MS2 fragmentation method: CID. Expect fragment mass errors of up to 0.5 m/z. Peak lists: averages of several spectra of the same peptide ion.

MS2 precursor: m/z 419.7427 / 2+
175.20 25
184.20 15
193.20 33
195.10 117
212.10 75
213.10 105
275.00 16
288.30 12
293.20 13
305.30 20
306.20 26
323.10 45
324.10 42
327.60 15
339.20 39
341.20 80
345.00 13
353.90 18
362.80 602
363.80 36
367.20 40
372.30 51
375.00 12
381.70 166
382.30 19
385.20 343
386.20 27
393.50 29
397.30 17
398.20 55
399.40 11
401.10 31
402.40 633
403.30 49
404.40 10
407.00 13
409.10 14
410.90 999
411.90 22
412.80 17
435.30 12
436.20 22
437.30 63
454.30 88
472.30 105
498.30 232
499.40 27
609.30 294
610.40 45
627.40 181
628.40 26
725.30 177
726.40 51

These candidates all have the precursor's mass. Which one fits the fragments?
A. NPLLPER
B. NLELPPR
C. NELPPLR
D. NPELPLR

Choice D, NPELPLR. The b and y ion matches total 5 for A, 3 for B, 5 for C and 9 for D.

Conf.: near certain, 99%
Ions assigned: 410.90 -> p-H2O++ | 362.80 -> y6++ | 385.20 -> y3 | 609.30 -> y5-H2O | 498.30 -> y4 | 627.40 -> y5 | 195.10 -> b2-NH3 | 454.30 -> b4 | 341.20 -> b3 | 212.10 -> b2 | 437.30 -> b4-NH3 | 323.10 -> b3-H2O | 367.20 -> y3-H2O | 386.20 -> y3 isotope | 499.40 -> y4 isotope | 628.40 -> y5 isotope | 175.20 -> y1 | 436.20 -> b4-H2O